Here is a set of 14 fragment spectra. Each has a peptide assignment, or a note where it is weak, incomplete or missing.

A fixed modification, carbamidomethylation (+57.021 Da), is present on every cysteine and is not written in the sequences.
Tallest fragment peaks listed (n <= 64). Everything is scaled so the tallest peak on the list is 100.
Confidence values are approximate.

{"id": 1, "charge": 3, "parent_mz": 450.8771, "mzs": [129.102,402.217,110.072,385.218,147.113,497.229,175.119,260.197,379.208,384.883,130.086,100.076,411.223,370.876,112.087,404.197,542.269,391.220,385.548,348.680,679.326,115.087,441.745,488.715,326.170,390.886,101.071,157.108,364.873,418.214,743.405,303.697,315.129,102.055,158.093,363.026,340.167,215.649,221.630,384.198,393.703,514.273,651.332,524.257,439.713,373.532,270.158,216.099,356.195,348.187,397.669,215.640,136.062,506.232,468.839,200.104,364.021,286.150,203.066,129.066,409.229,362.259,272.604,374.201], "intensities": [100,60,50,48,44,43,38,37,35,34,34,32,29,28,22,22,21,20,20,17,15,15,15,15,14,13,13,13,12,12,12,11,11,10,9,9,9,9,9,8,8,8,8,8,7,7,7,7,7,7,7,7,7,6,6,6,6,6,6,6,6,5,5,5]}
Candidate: RSASAS[+79.9663]HQADIK [70%] / RSAS[+79.9663]ASHQADIK [15%] / RS[+79.9663]ASASHQADIK [10%]
Same sequence; the site is what is uncertain.
Protein's organism: Homo sapiens
Precursor neutral mass: 1349.609 Da
Annotated peaks for the leading candidate: 147.113 y1, 260.197 y2, 356.195 y6^2, 158.093 b3^2, 402.217 b4, 488.715 b9^2, 129.102 y1-H2O, 130.086 y1-NH3, 384.198 b4-H2O, 542.269 b6-H3PO4, 679.326 b7-H3PO4, 340.167 b7-H3PO4^2, 404.197 b8-H3PO4^2, 439.713 b9-H3PO4^2, 497.229 b10-H3PO4^2, 418.214 parent-H3PO4^3, 315.129 internal-QAD, 101.071 immonium Q, 110.072 immonium H, 112.087 immonium R-NH3

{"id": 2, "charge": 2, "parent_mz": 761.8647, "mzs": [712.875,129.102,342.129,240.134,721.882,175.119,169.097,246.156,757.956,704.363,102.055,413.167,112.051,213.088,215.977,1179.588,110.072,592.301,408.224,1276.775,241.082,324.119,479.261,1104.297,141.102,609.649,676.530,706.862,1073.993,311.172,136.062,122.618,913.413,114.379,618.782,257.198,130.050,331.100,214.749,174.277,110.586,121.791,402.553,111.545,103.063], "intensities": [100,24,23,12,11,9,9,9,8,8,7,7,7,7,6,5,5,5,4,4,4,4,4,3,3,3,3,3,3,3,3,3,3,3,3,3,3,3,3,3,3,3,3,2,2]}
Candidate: unknown
Precursor neutral mass: 1521.715 Da

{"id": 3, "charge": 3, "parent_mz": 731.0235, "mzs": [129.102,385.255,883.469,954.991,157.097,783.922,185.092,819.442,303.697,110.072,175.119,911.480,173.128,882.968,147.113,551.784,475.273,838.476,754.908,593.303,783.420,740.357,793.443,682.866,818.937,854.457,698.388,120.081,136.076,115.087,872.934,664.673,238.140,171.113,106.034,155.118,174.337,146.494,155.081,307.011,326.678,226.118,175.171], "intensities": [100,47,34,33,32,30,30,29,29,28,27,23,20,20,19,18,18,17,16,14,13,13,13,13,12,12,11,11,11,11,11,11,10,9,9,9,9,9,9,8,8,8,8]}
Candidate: SPSGGAAGPLLT[+79.9663]PSQSLDGSRR [95%]
Theoretical neutral mass: 2190.0430 Da
Explained intensity: 39%
Protein's organism: Homo sapiens
Precursor neutral mass: 2190.049 Da
Order taken from the database: S1-P2, S3-T12, P13-D18, G19-R21
Annotated peaks: 175.119 y1, 475.273 y4, 238.140 y4^2, 551.784 y10^2, 185.092 b2, 593.303 y11-H3PO4^2, 754.908 y14-H3PO4^2, 783.420 y15-H3PO4^2, 818.937 y16-H3PO4^2, 854.457 y17-H3PO4^2, 882.968 y18-H3PO4^2, 911.480 y19-H3PO4^2, 954.991 y20-H3PO4^2, 157.097 a2, 226.118 internal-AGP, 883.469 y18-H3PO4^2 13C

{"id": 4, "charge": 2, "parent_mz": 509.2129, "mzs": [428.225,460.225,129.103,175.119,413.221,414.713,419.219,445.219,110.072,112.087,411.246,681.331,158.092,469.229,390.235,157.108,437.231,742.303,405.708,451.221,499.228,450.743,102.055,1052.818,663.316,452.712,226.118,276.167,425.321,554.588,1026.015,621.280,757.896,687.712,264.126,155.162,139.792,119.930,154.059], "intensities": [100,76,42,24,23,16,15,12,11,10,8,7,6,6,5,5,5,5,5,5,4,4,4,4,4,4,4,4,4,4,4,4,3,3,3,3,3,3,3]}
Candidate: unassigned
Precursor neutral mass: 1016.411 Da

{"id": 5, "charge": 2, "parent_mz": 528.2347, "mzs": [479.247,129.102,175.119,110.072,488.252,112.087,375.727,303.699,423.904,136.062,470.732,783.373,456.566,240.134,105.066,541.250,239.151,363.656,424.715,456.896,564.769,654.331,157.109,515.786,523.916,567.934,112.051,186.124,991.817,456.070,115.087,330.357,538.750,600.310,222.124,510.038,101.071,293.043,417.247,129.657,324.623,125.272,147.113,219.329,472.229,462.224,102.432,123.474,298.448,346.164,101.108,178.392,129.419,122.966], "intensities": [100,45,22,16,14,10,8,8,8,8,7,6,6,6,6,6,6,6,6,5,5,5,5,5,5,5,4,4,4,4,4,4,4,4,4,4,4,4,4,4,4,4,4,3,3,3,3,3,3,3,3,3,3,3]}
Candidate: unassigned
Precursor neutral mass: 1054.455 Da

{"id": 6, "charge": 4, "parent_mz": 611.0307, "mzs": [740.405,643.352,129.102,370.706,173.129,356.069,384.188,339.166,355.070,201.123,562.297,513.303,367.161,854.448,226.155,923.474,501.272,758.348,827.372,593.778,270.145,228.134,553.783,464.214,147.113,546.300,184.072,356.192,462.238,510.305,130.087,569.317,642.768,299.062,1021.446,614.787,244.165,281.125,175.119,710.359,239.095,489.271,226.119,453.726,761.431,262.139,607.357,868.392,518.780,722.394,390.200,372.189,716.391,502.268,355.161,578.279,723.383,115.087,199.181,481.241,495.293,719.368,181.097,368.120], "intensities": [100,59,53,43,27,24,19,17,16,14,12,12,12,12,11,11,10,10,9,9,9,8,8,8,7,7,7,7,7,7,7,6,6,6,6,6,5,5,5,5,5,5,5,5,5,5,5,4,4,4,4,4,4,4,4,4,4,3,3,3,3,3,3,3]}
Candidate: no reliable match
Precursor neutral mass: 2440.094 Da

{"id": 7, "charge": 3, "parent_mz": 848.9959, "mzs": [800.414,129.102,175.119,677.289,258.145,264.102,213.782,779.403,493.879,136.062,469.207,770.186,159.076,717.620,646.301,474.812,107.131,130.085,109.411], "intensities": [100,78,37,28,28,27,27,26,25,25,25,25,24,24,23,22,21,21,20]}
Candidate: not identified
Precursor neutral mass: 2543.966 Da

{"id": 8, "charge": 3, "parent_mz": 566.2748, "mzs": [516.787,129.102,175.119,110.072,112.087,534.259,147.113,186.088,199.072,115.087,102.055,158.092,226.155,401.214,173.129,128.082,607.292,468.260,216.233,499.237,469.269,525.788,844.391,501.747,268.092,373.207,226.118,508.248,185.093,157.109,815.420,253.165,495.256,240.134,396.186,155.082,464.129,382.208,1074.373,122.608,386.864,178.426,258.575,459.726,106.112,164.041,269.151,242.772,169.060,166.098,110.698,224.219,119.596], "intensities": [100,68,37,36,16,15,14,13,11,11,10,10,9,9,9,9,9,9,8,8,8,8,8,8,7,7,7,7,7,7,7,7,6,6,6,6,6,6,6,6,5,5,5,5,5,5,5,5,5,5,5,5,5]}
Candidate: KKEM[+15.9949]PRSELT[+79.9663]PER [90%] / KKEM[+15.9949]PRS[+79.9663]ELTPER [10%]
Same sequence; the site is what is uncertain.
Theoretical neutral mass: 1695.8015 Da
Explained intensity: 27%
Protein's organism: Homo sapiens
Precursor neutral mass: 1695.803 Da
Order taken from the database: E3-T10, P11-E12
Annotated peaks for the leading candidate: 175.119 y1, 401.214 y3, 129.102 b2^2, 157.109 y1-H2O, 158.092 y1-NH3, 469.269 b4-CH4SO, 102.055 immonium E, 112.087 immonium R-NH3

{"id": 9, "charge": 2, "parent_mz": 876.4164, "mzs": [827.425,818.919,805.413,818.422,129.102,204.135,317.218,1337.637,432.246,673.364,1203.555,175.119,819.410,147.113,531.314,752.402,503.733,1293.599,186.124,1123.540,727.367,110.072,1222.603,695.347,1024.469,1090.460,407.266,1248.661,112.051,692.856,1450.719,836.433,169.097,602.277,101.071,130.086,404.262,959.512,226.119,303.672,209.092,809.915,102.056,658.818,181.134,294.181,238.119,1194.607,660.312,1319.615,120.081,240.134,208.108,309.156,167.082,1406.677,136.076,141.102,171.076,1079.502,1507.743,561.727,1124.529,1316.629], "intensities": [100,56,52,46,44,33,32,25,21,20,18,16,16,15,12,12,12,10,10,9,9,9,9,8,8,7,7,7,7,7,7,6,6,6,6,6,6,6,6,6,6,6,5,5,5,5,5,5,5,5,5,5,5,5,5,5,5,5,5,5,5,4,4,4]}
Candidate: unknown
Precursor neutral mass: 1750.818 Da

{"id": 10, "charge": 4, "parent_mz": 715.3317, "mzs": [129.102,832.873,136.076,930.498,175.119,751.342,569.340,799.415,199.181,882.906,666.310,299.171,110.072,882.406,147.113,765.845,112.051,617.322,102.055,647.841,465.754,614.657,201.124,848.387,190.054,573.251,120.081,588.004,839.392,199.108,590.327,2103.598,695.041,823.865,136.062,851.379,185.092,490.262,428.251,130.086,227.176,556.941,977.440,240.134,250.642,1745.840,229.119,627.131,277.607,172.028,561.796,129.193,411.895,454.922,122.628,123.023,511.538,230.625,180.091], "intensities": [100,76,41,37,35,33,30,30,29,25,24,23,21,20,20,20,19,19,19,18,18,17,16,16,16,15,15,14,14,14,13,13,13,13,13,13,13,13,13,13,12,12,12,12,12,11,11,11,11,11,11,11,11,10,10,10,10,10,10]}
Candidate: unknown
Precursor neutral mass: 2857.298 Da

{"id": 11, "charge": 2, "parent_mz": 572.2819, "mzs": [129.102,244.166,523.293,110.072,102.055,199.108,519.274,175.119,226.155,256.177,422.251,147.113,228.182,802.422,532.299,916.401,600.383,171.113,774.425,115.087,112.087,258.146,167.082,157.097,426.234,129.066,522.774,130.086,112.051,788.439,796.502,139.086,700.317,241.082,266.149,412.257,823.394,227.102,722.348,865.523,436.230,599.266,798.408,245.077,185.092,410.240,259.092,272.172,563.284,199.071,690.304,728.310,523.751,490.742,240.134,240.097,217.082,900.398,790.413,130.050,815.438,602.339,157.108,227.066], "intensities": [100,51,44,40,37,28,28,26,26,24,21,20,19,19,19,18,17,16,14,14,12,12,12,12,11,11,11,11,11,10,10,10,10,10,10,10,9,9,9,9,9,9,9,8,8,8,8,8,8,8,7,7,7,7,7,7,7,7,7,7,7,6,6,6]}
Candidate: not identified
Precursor neutral mass: 1142.549 Da

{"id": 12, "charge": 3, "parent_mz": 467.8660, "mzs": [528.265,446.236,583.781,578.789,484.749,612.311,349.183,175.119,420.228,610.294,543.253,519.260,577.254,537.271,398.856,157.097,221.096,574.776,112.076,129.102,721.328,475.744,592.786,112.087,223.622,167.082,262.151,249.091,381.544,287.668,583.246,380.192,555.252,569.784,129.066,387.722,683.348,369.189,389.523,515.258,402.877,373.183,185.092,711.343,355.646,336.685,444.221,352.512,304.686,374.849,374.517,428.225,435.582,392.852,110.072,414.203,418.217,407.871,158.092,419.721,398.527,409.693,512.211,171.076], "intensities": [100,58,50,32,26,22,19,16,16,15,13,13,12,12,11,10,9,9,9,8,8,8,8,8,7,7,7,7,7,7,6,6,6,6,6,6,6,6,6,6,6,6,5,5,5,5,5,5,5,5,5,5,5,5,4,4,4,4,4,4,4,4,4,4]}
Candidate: M[+15.9949]TSERAPS[+79.9663]PSSR [99%]
Theoretical neutral mass: 1400.5755 Da
Explained intensity: 54%
Protein's organism: Homo sapiens
Precursor neutral mass: 1400.576 Da
Order taken from the database: M1-T2, S3-A6, P7-S8
Annotated peaks: 175.119 y1, 262.151 y2, 349.183 y3, 446.236 y4, 223.622 y4^2, 355.646 y6^2, 577.254 y10^2, 249.091 b2, 158.092 y1-NH3, 428.225 y4-H2O, 515.258 y5-H3PO4, 612.311 y6-H3PO4, 683.348 y7-H3PO4, 420.228 y8-H3PO4^2, 484.749 y9-H3PO4^2, 528.265 y10-H3PO4^2, 578.789 y11-H3PO4^2, 185.092 b2-CH4SO, 221.096 a2, 373.183 internal-SER, 444.221 internal-SERA, 112.087 immonium R-NH3

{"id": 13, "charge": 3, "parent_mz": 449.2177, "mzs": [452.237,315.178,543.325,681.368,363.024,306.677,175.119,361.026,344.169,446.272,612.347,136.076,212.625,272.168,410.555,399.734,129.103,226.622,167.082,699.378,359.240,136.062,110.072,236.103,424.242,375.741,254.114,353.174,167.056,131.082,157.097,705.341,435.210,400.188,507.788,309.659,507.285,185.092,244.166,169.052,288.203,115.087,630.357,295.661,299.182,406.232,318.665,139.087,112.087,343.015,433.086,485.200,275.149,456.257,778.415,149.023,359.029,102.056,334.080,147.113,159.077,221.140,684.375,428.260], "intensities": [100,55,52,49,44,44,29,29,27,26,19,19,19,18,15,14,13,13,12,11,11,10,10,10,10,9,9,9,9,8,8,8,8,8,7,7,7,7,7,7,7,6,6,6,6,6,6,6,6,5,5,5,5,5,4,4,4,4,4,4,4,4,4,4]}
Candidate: SARHPSS[+79.9663]PSALR [80%] / SARHPS[+79.9663]SPSALR [15%]
Same sequence; the site is what is uncertain.
Protein's organism: Homo sapiens
Precursor neutral mass: 1344.631 Da
Annotated peaks for the leading candidate: 175.119 y1, 288.203 y2, 359.240 y3, 446.272 y4, 543.325 y5, 272.168 y5^2, 159.077 b2, 315.178 b3, 452.237 b4, 226.622 b4^2, 275.149 b5^2, 318.665 b6^2, 428.260 y4-H2O, 612.347 y6-H3PO4, 306.677 y6-H3PO4^2, 699.378 y7-H3PO4, 435.210 b4-NH3, 309.659 b6-H2O^2, 705.341 b7-H3PO4, 353.174 b7-H3PO4^2, 485.200 b9-H2O^2, 131.082 a2, 424.242 a4, 157.097 internal-PS-CO, 167.082 internal-PS-H2O, 185.092 internal-PS, 110.072 immonium H, 112.087 immonium R-NH3

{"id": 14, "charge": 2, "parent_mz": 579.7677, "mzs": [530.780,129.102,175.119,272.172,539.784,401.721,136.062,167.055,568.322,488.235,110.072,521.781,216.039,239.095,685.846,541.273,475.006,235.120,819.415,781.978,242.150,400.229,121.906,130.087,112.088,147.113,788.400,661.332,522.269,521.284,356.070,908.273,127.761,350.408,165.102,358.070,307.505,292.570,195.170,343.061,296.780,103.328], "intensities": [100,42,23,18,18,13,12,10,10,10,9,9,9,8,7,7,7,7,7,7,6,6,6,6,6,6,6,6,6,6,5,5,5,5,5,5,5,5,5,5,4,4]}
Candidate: unassigned
Precursor neutral mass: 1157.521 Da

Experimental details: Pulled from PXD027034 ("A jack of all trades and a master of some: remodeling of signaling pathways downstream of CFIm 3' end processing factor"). The sample is from Homo sapiens. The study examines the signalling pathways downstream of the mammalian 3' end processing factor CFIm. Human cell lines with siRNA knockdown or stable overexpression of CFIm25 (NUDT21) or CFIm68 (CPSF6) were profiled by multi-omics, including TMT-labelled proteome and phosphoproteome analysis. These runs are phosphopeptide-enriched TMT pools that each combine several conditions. The measurements were made on Q Exactive HF.